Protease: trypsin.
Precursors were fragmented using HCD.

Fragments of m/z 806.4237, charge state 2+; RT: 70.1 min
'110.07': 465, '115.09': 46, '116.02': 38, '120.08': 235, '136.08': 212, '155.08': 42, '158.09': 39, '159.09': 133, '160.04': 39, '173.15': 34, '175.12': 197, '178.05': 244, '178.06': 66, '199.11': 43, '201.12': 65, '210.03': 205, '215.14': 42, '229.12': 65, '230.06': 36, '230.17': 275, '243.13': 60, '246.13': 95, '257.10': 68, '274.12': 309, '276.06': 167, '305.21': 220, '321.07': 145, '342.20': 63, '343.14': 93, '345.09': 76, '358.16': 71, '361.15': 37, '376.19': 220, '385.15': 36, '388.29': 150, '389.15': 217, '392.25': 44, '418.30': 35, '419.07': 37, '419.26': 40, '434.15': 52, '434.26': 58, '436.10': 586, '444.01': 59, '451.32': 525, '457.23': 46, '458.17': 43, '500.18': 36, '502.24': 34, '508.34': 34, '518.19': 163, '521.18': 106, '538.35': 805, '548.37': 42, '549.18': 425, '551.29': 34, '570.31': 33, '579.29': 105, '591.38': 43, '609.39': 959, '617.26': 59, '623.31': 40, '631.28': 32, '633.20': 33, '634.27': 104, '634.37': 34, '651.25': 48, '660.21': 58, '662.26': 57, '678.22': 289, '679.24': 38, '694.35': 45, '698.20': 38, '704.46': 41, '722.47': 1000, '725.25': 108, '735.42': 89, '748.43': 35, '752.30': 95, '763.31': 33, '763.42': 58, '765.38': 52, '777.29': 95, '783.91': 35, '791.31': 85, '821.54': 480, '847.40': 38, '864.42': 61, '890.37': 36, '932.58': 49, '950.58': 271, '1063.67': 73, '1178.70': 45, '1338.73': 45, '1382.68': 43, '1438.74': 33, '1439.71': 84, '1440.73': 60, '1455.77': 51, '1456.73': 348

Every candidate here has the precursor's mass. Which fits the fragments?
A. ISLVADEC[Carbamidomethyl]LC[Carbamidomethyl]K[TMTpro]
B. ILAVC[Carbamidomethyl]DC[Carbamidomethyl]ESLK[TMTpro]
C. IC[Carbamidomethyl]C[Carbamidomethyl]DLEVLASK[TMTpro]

The peptide is IC[Carbamidomethyl]C[Carbamidomethyl]DLEVLASK[TMTpro] (C). Matched b and y ion counts: 2 for A, 1 for B and 15 for C.

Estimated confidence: 0.99
Marked peaks:
  722.47 y4
  609.39 y3
  538.35 y2
  436.10 internal-C[Carbamidomethyl]C[Carbamidomethyl]D
  451.32 y1
  821.54 y5
  549.18 b4
  274.12 b2
  950.58 y6
  305.21 whole tag
  389.15 internal-C[Carbamidomethyl]DL
  276.06 internal-C[Carbamidomethyl]D
  518.19 internal-C[Carbamidomethyl]DLE
  321.07 internal-C[Carbamidomethyl]C[Carbamidomethyl]
  521.18 a4
  634.27 a5
  246.13 a2
  791.31 b6
  1063.67 y7
  358.16 internal-DLE
  229.12 internal-DL
  201.12 internal-DL-CO
  342.20 internal-LEV
  243.13 internal-LE
  662.26 b5
  434.15 b3
  932.58 y6-H2O
  457.23 internal-DLEV
  1338.73 y9
  1178.70 y8
  591.38 y3-H2O
  215.14 internal-LE-CO
  704.46 y4-H2O
  890.37 b7
  763.31 a6